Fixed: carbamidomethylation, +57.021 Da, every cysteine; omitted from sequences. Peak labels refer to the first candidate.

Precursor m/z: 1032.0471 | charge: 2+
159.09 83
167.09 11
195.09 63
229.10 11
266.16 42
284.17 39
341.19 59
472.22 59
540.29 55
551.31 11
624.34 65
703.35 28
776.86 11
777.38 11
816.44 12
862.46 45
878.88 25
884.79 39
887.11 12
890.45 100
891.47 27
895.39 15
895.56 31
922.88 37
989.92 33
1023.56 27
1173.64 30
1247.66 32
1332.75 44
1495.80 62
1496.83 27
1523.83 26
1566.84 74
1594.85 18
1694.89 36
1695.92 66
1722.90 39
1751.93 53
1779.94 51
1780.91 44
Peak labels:
y2 +HK	284.17
y3 +G	341.19
y5 +AQ	540.29
y6 +Y	703.35
y7 +L	816.44
y10 +PIF	1173.64
b6	472.22
b9 +PHA	777.38
b10 +L	890.45
b13 +PIF	1247.66
b13++	624.34
b16 +LYA	1594.85
b17 +Q	1722.90
b18 +G	1779.94
y2-H2O	266.16
a10	862.46
a18	1751.93
internal GH-CO	167.09
internal GH	195.09
Sequences that fit:
1. GSGGGRPHALPIFLYAQGHK (90%)
Mods: none | Theoretical neutral mass: 2062.0861 Da | Mass error: -3.1 ppm | Explained intensity: 52%

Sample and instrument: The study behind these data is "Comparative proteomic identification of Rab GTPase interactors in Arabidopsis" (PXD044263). The sample was sourced from Arabidopsis thaliana. The sample: strain: Col-0; material: roots; treatment: naphthyl acetic acid; dose: 5 µM; time: 3 days after treatment (17 days growth); medium: 0.3x Murashige and Skoog, 1% sucrose, liquid; extract: anti-GFP co-immunoprecipitation of crosslinked microsomes. Protease used: trypsin. What were the spectra measured on? Q Exactive.